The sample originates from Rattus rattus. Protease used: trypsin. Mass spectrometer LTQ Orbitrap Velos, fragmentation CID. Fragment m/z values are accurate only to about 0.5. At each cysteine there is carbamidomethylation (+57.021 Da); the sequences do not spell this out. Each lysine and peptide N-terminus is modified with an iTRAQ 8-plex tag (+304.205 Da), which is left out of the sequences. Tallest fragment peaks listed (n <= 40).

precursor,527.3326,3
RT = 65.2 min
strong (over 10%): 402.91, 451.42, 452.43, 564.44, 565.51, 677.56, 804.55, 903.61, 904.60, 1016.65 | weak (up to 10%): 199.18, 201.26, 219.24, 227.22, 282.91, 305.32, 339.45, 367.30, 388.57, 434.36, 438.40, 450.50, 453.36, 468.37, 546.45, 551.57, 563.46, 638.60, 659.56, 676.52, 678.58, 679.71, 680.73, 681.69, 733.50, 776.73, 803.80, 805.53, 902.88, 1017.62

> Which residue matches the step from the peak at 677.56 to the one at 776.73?
The residue matching the gap of 99.17 is valine (V), residue mass 99.07.

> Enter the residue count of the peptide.
The peptide is 9 residues long.

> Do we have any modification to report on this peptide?
No, none to report.

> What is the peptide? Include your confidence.
EALDAVLIK - 99%

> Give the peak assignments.
y2^2 282.91 | y3^2 339.45 | b5^2 402.91 | y1 451.42 | y2 564.44 | y3 677.56 | y3 iso1 678.58 | b4 733.50 | y4 776.73 | b5 804.55 | b5 iso1 805.53 | b6 903.61 | b6 iso1 904.60 | b7 1016.65 | b7 iso1 1017.62